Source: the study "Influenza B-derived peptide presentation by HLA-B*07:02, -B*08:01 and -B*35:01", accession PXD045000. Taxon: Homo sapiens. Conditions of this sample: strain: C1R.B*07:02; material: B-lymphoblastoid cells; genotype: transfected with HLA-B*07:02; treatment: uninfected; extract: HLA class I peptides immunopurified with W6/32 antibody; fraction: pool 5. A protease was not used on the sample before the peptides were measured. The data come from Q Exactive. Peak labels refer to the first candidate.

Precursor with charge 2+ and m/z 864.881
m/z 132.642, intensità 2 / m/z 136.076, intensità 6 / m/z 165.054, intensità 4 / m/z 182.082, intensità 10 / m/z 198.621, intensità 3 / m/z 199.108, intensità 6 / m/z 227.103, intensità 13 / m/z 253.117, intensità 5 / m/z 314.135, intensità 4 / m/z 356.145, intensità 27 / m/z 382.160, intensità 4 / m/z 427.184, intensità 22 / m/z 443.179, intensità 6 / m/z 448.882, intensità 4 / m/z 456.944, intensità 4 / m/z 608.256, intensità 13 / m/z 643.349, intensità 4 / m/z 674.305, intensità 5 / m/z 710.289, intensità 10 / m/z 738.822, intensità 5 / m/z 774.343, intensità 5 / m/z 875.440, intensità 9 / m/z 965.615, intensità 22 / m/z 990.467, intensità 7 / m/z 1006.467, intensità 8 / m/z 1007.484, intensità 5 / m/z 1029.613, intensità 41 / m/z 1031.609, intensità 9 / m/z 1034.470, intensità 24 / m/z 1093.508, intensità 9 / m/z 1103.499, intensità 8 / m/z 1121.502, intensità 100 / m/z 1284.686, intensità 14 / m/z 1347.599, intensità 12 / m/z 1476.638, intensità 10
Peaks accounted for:
182.082  y1 +Y
253.117  y2 +A
382.160  y3 +E
608.256  y5 +PE
710.289  b6
1034.470  b9 +PNL
1121.502  b10 +S
1347.599  b12 +PE
674.305  b12^2+
1476.638  b13 +E
738.822  b13^2+
774.343  b14^2+ +A
1103.499  b10-H2O
1093.508  a10
199.108  internal PE-CO
227.103  internal PE
314.135  internal SPE
356.145  internal PEE
427.184  internal PEEA
443.179  internal SPEE
136.076  immonium Y
Interpretation: MDSGYRPNLSPEEAY
Probability correct: 90%
Other possibilities: none
Cleavages seen: 6 of 14
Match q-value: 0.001
Protein: Proteasome subunit beta type-8 (PSMB8, P28062)
Location: 211-225
Precursor neutral mass: 1727.747 Da
Order not shown by the fragments: M1-R6, P7-L9, P11-E12